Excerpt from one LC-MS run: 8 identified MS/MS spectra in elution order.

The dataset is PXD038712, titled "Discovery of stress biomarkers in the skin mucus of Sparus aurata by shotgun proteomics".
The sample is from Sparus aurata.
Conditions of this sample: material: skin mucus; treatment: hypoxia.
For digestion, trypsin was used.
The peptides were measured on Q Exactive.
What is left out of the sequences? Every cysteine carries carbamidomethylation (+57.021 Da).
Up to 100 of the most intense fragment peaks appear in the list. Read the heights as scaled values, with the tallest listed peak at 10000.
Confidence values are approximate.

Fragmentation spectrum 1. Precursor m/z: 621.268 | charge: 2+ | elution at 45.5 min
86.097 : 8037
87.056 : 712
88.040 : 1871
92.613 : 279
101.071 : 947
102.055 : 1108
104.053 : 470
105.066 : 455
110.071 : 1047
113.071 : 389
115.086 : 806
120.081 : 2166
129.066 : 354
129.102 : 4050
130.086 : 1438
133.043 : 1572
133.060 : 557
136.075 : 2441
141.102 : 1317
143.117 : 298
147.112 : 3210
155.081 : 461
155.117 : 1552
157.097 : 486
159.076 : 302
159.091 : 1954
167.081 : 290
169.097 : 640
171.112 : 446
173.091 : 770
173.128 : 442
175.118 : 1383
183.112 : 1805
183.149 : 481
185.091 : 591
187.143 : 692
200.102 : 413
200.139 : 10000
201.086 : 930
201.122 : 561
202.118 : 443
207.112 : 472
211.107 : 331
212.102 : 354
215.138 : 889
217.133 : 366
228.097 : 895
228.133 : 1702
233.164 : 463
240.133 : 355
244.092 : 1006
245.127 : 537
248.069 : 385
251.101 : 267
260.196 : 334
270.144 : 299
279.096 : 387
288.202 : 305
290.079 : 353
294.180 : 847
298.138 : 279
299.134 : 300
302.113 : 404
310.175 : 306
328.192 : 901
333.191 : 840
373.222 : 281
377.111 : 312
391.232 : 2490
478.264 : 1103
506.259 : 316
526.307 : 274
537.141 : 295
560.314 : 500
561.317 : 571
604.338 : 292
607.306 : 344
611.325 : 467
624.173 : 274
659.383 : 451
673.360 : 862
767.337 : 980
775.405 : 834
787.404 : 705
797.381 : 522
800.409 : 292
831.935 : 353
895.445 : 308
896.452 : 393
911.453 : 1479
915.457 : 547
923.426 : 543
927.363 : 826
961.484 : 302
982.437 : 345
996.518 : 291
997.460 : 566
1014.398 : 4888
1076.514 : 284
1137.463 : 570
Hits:
* NISCCESPFK - 0.99
PTMs: only the fixed ones; Bond coverage: 8 of 9; Protein: inorganic diphosphatase (PPA2, A0A671X0U5); Position in protein: 304-313
Peak assignments: a2 = 200.139; imm(L/I) = 86.097; y8 = 1014.398; y1-H2O = 129.102; y1 = 147.112; y3 = 391.232; imm(F) = 120.081; internal-IS-H2O = 183.112; b2 = 228.133; imm(C(cam)) = 133.043; y1-NH3 = 130.086; imm(E) = 102.055; y4 = 478.264; y6 = 767.337; y2 = 294.180; y7 = 927.363; a1 = 87.056; internal-SP = 185.091; internal-IS = 201.122; internal-PF = 245.127; internal-SP-CO = 157.097; internal-IS-CO = 173.128; internal-SC = 248.069; internal-PF-CO = 217.133; internal-CE = 290.079; y5 = 607.306; b2-NH3 = 211.107; internal-CES = 377.111; internal-SCCE = 537.141; internal-SP-H2O = 167.081; y3-H2O = 373.222; b3-NH3 = 298.138

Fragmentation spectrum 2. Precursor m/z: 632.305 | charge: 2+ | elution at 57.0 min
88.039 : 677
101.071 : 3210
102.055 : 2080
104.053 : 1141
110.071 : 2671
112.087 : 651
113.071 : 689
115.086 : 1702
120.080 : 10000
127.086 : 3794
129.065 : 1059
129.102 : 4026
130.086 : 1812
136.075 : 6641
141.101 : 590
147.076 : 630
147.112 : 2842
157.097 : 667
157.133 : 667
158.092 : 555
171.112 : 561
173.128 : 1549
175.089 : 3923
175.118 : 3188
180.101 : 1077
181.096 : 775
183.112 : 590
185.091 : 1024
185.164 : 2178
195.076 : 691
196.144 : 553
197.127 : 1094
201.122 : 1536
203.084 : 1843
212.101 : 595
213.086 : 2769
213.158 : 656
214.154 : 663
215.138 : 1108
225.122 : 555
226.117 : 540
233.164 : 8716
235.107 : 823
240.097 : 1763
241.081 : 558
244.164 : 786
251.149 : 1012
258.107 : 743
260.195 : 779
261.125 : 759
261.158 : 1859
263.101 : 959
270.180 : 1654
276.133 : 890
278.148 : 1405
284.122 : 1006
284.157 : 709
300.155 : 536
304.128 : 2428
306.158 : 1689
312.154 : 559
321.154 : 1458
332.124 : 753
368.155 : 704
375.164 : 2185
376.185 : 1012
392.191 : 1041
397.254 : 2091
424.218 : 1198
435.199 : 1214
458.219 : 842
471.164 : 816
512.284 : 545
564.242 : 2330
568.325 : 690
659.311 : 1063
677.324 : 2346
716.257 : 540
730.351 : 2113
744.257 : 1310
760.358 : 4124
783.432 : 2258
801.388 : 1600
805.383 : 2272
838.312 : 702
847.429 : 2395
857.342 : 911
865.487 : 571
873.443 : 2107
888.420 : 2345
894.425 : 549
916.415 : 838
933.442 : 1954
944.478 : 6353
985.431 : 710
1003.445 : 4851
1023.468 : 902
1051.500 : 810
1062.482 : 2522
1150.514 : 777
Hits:
* LFDSASMDHIK - 0.99
PTMs: none; Bond coverage: 9 of 10; Protein: Eukaryotic translation initiation factor 3 subunit I (EIF3I, A0A671THB7); Position in protein: 214-224
Peak assignments: imm(F) = 120.080; a2 = 233.164; y9 = 1003.445; y1-H2O = 129.102; y1 = 147.112; imm(H) = 110.071; y8 = 888.420; y6 = 730.351; y3 = 397.254; b2 = 261.158; y1-NH3 = 130.086; y7 = 801.388; imm(M) = 104.053; y7-H2O 2+ = 392.191; b3 = 376.185; internal-SMDH = 471.164; y2 = 260.195; y10 = 1150.514; y9-H2O = 985.431; imm(D) = 88.039; y4 = 512.284

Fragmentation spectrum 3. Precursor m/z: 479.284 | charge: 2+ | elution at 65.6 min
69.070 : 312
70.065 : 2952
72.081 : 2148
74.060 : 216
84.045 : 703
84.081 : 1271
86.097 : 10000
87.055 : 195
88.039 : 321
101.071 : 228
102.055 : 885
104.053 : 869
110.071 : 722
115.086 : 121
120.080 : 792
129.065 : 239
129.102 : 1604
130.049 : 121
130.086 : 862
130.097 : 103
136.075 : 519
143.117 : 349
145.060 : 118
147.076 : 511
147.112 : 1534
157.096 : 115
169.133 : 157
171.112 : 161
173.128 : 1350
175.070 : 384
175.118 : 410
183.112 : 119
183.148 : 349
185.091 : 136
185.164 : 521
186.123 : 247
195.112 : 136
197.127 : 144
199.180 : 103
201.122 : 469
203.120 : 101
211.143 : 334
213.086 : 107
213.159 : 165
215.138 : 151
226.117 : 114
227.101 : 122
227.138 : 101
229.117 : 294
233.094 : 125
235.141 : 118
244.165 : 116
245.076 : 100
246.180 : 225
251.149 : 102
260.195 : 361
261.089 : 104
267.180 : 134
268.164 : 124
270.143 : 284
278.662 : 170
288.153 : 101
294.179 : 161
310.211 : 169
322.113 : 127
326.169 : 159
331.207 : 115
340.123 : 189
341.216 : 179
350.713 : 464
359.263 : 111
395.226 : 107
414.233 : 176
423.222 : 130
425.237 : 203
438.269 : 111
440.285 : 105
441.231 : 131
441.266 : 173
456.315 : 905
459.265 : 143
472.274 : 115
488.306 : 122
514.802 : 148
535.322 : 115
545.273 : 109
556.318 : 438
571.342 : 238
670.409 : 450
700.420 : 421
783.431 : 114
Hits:
* SSIVDPLVK - 0.99
PTMs: none; Bond coverage: 7 of 8; Protein: Phosphoinositide phospholipase C (PLCD1, A0A671YCM3); Position in protein: 665-673
Peak assignments: imm(L/I) = 86.097; imm(P) = 70.065; imm(V) = 72.081; y1-H2O = 129.102; y1 = 147.112; internal-SI-CO = 173.128; imm(K-NH3) = 84.081; y4 = 456.315; y1-NH3 = 130.086; internal-IV-CO = 185.164; a2 = 147.076; internal-SI = 201.122; y6 = 670.409; b2 = 175.070; internal-PL-CO = 183.148; internal-PL = 211.143; imm(D) = 88.039; b3-H2O = 270.143; y5 = 571.342; y2 = 246.180; internal-IVDP = 425.237; internal-PLV = 310.211; internal-IV = 213.159; internal-DPL = 326.169; internal-DP-CO = 185.091; internal-SI-H2O = 183.112; y3 = 359.263; internal-DP = 213.086; b3 = 288.153

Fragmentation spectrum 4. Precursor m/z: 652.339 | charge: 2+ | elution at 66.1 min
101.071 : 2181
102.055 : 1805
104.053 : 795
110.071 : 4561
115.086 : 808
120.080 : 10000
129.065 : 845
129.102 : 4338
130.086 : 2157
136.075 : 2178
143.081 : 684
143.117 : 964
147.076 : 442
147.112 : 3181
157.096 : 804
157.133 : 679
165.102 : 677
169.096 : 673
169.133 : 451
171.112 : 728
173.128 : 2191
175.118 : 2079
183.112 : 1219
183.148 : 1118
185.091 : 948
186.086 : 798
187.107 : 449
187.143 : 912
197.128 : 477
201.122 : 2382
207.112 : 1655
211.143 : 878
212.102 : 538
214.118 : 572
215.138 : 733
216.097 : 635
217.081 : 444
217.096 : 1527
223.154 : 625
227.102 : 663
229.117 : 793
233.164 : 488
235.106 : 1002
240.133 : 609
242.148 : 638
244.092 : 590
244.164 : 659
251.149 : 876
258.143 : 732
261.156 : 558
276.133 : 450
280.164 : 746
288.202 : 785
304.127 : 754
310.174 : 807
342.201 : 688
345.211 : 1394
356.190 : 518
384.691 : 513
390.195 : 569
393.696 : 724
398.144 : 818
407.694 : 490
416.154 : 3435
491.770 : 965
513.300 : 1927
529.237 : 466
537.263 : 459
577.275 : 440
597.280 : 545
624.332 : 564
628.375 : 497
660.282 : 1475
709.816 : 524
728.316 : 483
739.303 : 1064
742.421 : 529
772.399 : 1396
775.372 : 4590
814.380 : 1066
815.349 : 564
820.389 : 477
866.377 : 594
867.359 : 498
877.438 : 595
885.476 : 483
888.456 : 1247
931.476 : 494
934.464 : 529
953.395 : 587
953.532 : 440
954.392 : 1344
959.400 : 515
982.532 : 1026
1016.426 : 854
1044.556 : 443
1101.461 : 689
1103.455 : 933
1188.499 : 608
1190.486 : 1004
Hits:
* FSSPLMQPAPTK - 0.99
PTMs: none; Bond coverage: 7 of 11; Protein: Family with sequence similarity 83 member G (FAM83G, A0A671V3V3); Position in protein: 464-475
Peak assignments: imm(F) = 120.080; y1-H2O = 129.102; y1 = 147.112; imm(Q) = 101.071; y1-NH3 = 130.086; y5 = 513.300; a2 = 207.112; b2-H2O = 217.096; y7 = 772.399; y3 = 345.211; y9 = 982.532; b2 = 235.106; y9 2+ = 491.770; imm(M) = 104.053; b3-H2O = 304.127; y6-NH3 = 624.332; y8 = 885.476

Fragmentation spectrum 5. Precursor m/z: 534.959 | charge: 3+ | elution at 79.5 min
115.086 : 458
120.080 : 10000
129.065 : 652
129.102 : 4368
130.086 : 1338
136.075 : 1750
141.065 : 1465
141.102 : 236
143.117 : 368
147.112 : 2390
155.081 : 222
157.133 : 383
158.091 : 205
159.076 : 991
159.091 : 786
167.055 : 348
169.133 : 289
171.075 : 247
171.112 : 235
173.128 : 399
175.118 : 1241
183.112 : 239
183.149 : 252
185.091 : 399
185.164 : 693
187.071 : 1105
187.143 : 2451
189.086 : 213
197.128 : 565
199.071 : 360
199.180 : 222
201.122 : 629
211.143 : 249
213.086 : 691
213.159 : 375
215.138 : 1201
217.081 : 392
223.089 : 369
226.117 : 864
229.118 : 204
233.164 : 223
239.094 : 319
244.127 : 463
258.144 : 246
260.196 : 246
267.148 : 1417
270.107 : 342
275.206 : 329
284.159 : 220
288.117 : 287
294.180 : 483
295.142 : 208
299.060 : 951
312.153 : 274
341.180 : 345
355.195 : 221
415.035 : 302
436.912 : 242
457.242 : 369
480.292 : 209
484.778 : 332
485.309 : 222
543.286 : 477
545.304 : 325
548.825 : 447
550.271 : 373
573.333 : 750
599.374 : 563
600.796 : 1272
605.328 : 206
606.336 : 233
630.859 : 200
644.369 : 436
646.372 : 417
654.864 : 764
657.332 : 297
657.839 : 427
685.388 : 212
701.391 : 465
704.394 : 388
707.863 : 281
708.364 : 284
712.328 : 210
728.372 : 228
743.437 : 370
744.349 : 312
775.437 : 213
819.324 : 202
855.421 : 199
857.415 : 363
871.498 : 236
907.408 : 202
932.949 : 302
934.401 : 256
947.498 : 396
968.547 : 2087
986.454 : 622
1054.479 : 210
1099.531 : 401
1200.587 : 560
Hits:
* FFPDKPQVVEQIR - 0.99
PTMs: none; Bond coverage: 9 of 12; Protein: Glutathione synthetase (GSS, A0A671UDV2); Position in protein: 322-334
Peak assignments: imm(F) = 120.080; y8 = 968.547; a2 = 267.148; y1 = 175.118; y11 2+ = 654.864; y9 2+ = 548.825; y5 = 644.369; y6 = 743.437; internal-PDK = 341.180; y8 2+ = 484.778; y4 = 545.304; y11 3+ = 436.912; y7 = 871.498; y10 2+ = 606.336; b2 = 295.142; y1-NH3 = 158.091
Apparently also in the isolation window: ADTLTLEERDYFK [z=3] - y1 = 147.112; b2 = 187.071; b3 = 288.117; y2 = 294.180; y3 = 457.242; y5 = 728.372; y6 = 857.415; y7 = 986.454; y8 = 1099.531; y9 = 1200.587

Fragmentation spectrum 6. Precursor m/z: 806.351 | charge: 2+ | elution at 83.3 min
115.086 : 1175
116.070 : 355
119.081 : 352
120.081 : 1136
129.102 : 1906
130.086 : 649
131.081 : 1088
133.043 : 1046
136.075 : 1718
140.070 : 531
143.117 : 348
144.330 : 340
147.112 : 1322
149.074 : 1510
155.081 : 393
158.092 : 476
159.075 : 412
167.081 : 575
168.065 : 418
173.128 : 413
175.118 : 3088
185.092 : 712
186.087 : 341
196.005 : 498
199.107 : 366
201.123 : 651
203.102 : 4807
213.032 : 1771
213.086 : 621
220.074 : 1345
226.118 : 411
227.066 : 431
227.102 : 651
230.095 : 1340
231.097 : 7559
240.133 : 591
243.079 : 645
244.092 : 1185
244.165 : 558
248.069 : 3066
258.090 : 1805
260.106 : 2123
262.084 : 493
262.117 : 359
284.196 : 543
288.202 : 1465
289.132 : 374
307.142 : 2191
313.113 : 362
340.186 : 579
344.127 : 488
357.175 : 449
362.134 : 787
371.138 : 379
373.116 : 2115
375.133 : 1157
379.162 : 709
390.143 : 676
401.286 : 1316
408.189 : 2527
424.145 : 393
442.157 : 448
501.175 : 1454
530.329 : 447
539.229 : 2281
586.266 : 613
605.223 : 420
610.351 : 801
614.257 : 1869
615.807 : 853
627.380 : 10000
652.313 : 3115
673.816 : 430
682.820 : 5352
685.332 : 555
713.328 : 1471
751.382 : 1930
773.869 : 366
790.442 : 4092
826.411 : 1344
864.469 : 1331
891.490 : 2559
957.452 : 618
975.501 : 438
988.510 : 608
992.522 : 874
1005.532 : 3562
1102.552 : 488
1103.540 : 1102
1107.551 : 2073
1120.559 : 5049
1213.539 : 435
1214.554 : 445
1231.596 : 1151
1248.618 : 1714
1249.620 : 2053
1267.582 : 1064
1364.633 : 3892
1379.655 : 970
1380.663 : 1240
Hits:
* SCPCDQLVLMTCK - 0.99
PTMs: only the fixed ones; Bond coverage: 11 of 12; Protein: US22 family protein (LOC115579149, A0A671UJX4); Position in protein: 73-85
Peak assignments: y11 2+ = 682.820; y11 = 1364.633; y5 = 652.313; b2 = 248.069; y3 = 408.189; y4 = 539.229; y2 = 307.142; internal-PCD = 373.116; y9 = 1107.551; y6 = 751.382; y1-H2O = 129.102; internal-PCDQL = 614.257; internal-PCDQLV = 713.328; internal-PCDQ = 501.175; a2 = 220.074; y7 = 864.469; y1 = 147.112; y10 = 1267.582; imm(C(cam)) = 133.043; y8 = 992.522; y1-NH3 = 130.086; internal-DQL = 357.175; y8-NH3 = 975.501; y11-H2O 2+ = 673.816; y2-H2O = 289.132
Apparently also in the isolation window: TEMQDNTYPEILR [z=2] - y1 = 175.118; b2 = 231.097; y2 = 288.202; b3 = 362.134; y3 = 401.286; y4 = 530.329; b5 = 605.223; y5 = 627.380; y6 = 790.442; y7 = 891.490; y8 = 1005.532; y9 = 1120.559; y10 = 1248.618; y11 = 1379.655

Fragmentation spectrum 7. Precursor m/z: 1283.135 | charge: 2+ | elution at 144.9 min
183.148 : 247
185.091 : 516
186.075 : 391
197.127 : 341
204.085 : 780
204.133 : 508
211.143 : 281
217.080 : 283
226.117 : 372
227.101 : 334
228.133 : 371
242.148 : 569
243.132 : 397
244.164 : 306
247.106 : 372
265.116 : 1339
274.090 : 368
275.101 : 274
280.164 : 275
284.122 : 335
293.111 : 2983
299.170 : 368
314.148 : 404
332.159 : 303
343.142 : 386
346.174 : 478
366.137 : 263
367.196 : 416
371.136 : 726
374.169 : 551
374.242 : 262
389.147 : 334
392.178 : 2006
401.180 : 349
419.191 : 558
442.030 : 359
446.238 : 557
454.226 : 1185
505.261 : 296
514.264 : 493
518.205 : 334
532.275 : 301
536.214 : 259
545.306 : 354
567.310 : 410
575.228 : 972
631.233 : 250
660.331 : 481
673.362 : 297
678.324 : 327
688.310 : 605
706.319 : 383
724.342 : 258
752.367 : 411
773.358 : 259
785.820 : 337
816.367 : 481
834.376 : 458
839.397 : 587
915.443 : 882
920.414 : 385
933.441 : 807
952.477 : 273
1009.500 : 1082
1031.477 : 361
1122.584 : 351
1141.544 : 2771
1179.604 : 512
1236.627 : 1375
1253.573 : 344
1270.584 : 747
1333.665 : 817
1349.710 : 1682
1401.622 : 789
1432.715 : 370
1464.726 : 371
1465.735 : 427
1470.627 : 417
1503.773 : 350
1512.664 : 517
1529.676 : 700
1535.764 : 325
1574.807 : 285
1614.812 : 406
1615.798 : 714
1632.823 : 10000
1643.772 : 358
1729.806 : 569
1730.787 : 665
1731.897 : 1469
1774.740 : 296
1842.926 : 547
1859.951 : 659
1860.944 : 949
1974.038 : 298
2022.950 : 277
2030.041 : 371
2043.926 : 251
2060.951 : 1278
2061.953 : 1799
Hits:
* EMGAFGLQVPADLGGLGLSNTQYAR - 0.90
PTMs: none; Bond coverage: 15 of 24; Protein: Very long-chain specific acyl-CoA dehydrogenase, mitochondrial (ACADVL, A0A671WET0); Position in protein: 142-166
Peak assignments: y16 = 1632.823; y13 = 1349.710; y17 = 1731.897; y12 = 1236.627; internal-PADLG = 454.226; y9 = 1009.500; b6-H2O = 575.228; y18 13C = 1860.944; b9 = 933.441; b4-H2O = 371.136; y16-NH3 = 1615.798; y18 = 1859.951; b7-H2O = 688.310; y7 = 839.397; internal-LQ = 242.148; internal-FGLQ = 446.238; y18-NH3 = 1842.926; y11 = 1179.604; b8-H2O = 816.367; b8 = 834.376; y14 13C = 1465.735; y6 = 752.367; y16-H2O = 1614.812; b7 = 706.319; y14 = 1464.726; y20 = 2030.041; internal-QV = 228.133; internal-GLQ = 299.170; y10 = 1122.584; internal-VP = 197.127; internal-PAD = 284.122; b4 = 389.147; b5-H2O = 518.205; a7 = 678.324; y15 = 1535.764; y8 = 952.477; b5 = 536.214

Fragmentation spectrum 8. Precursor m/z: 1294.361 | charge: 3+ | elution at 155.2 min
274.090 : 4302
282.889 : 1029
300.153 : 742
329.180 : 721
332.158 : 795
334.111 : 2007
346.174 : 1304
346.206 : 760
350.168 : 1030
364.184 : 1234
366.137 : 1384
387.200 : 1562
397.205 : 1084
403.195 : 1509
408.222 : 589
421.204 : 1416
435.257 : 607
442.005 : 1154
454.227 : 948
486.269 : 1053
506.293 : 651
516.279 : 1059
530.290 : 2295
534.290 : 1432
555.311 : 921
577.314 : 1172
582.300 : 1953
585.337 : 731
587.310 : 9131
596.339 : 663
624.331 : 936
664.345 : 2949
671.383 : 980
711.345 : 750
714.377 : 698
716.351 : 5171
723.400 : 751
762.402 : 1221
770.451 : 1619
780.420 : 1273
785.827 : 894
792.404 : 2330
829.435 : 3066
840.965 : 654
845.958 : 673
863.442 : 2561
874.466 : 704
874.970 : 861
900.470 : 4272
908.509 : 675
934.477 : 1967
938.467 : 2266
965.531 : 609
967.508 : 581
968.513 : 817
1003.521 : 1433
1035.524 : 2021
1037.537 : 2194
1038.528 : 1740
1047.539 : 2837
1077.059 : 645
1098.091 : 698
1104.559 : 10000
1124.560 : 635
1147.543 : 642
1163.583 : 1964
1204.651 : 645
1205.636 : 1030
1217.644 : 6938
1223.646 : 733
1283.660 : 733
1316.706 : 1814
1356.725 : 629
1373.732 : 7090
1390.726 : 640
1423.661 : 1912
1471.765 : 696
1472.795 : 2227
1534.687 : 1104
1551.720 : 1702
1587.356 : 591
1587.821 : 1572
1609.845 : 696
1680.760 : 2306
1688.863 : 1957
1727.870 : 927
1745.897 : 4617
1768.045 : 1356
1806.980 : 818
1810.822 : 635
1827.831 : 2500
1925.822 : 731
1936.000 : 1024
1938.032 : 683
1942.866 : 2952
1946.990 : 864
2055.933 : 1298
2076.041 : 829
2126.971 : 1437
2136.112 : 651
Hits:
* AWGPGLEGGIVGKPAAFVVESIGTDVGVLGFAIEGPSQAK - 0.90
PTMs: none; Bond coverage: 22 of 39; Protein: Filamin B (FLNB, A0A671XTP3); Position in protein: 567-606
Peak assignments: y11 = 1104.559; y6 = 587.310; y14 = 1373.732; y12 = 1217.644; y7 = 716.351; y18 = 1745.897; y9 = 900.470; y8 = 829.435; y10 = 1047.539; y5 = 530.290; b10 = 938.467; y15 = 1472.795; b11 = 1037.537; y17 = 1688.863; b6 = 582.300; y13 = 1316.706; y16 = 1587.821; internal-PAAF = 387.200; b21-NH3 2+ = 1003.521; internal-PGLE = 397.205; internal-PAAFV = 486.269; y7-NH3 2+ = 350.168; b13-NH3 = 1205.636; b20 = 1936.000; internal-PGLEG = 454.227; y18-H2O = 1727.870; b19 = 1806.980; b20 2+ = 968.513; y3 = 346.206; b7 = 711.345; internal-GLE = 300.153; internal-PAAFVV = 585.337; y3-NH3 = 329.180; b22 = 2136.112; b13-H2O = 1204.651; b15 = 1390.726